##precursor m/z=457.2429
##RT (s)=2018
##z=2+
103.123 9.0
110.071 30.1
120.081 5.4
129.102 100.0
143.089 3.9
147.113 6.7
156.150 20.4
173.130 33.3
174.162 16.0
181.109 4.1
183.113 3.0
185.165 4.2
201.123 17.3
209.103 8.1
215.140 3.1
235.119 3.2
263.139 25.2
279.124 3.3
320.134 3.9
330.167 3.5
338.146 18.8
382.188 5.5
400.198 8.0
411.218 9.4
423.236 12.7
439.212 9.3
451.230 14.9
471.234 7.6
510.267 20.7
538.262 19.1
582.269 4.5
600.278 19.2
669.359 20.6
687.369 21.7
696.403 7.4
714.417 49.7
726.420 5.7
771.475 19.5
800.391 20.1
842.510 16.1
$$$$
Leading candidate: LSIEAHPF
Conf.: 0.99
PTMs: none; Explained intensity: 36%; Cleavages seen: 6 of 7; Termini: one end was not made by the enzyme; Order taken from the database: P7-F8
Fragment ions:
* 263.139 = y2
* 400.198 = y3
* 471.234 = y4
* 600.278 = y5
* 800.391 = y7
* 201.123 = b2
* 382.188 = y3-H2O
* 582.269 = y5-H2O
* 183.113 = b2-H2O
* 173.130 = a2
* 320.134 = internal EAH-H2O
* 330.167 = internal SIE
* 338.146 = internal EAH
* 451.230 = internal IEAH
* 110.071 = Imm-H
* 120.081 = Imm-F

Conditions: enzyme=trypsin.